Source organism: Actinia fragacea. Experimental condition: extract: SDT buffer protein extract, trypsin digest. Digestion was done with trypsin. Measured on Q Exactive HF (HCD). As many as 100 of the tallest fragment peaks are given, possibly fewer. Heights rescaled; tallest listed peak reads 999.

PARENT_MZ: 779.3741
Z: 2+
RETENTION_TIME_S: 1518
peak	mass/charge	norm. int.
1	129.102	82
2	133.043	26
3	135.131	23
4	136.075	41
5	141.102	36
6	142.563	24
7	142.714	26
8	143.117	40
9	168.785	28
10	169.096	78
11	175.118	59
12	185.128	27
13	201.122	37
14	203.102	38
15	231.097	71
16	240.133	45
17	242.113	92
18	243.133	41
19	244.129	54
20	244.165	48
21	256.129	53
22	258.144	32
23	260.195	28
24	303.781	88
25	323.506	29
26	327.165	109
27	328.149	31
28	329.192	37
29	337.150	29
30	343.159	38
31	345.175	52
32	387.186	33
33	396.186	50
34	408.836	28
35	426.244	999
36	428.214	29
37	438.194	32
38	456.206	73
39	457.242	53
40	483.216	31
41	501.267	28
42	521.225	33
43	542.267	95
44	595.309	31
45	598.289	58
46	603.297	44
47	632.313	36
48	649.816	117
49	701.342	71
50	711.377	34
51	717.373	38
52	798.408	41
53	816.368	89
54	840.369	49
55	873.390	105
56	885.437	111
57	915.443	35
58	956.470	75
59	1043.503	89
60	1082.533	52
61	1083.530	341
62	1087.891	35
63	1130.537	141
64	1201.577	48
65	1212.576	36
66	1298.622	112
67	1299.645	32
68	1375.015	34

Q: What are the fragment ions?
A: 141.102 int PA-CO; 169.096 int PA; 175.118 y1; 201.122 int SL; 203.102 int TT; 240.133 int SLG-H2O; 242.113 b3-H2O; 256.129 int PAS; 258.144 int SLG; 329.192 y3; 343.159 int PASS; 345.175 int SSLG; 426.244 y4; 428.214 b5; 598.289 y6; 649.816 y14^2; 711.377 y7; 798.408 y8; 885.437 y9; 956.470 y10; 1043.503 y11; 1130.537 y12; 1201.577 y13; 1298.622 y14

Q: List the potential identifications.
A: GTTPASSASSLGDPPGR
ID confidence: secure

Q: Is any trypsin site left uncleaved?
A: Count: 0.